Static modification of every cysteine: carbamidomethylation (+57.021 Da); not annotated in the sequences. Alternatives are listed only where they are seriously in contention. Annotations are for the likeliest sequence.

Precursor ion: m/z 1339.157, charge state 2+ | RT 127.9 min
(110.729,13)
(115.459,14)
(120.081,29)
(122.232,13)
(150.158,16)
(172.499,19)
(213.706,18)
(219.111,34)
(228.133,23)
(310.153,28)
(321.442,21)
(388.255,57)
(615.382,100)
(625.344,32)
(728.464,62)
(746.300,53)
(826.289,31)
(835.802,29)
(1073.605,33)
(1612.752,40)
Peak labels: y4 = 388.26, y6 = 615.38, y7 = 728.46, y10 = 1073.61, b2 = 219.11, b7-H2O = 746.30, int. IN = 228.13, immonium F = 120.08
Proposed peptide: AFETEDAIQNGADEIDMVINIGALK
Confidence: tentative
Other possibilities: nothing close
Precursor neutral mass: 2676.299 Da

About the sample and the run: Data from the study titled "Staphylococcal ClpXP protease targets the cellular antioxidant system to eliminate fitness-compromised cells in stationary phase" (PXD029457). Species: Staphylococcus aureus. Enzymatic digestion was performed using trypsin. Acquired on Orbitrap Fusion Lumos.